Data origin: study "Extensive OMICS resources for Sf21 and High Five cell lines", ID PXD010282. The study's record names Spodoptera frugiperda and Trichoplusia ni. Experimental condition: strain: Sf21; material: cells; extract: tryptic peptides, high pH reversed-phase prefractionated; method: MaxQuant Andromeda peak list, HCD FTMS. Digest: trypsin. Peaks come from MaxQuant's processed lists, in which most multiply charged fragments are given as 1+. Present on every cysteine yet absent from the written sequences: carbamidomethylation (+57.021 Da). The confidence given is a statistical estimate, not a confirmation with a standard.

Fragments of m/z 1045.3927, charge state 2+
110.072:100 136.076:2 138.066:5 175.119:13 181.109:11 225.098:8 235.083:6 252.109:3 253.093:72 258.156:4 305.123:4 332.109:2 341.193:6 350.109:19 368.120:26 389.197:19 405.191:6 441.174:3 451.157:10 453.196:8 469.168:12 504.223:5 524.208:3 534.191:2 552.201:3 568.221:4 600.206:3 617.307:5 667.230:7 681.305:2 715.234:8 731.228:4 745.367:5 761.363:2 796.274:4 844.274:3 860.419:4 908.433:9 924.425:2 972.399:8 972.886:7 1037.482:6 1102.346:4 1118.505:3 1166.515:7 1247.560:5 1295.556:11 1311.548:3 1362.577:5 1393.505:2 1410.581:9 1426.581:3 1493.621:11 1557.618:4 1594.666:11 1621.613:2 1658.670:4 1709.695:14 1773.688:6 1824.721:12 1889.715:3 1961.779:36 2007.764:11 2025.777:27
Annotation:
m/z 110.072: immonium H
m/z 136.076: immonium Y
m/z 175.119: y(1)
m/z 225.098: a(2)
m/z 235.083: b(2)-H2O
m/z 253.093: b(2)
m/z 258.156: y(2)-CH4SO
m/z 332.109: internal-DDT
m/z 350.109: b(3)-H2O
m/z 368.120: b(3)
m/z 389.197: y(3)-CH4SO
m/z 441.174: a(4)
m/z 451.157: b(4)-H2O
m/z 453.196: y(3)
m/z 469.168: b(4)
m/z 504.223: y(4)-CH4SO
m/z 552.201: b(5)-CH4SO
m/z 568.221: y(4)
m/z 617.307: y(5)-CH4SO
m/z 667.230: b(6)-CH4SO
m/z 681.305: y(5)
m/z 731.228: b(6)
m/z 745.367: y(6)-CH4SO
m/z 796.274: b(7)-CH4SO
m/z 908.433: y(7)-CH4SO
m/z 1166.515: y(9)-CH4SO
m/z 1295.556: y(10)-CH4SO
m/z 1410.581: y(11)-CH4SO
m/z 1557.618: y(12)-CH4SO
m/z 1621.613: y(12)
m/z 1658.670: y(13)-CH4SO
m/z 1773.688: y(14)-CH4SO
Candidate sequences: {"HDDTM[Oxidation]DEEEYQLDMM[Oxidation]R": "about even", "HDDTM[Oxidation]DEEEYQLDM[Oxidation]MR": "less likely", "HDDTMDEEEYQLDM[Oxidation]M[Oxidation]R": "less likely"}
Localization is not certain.
Precursor neutral mass: 2088.771 Da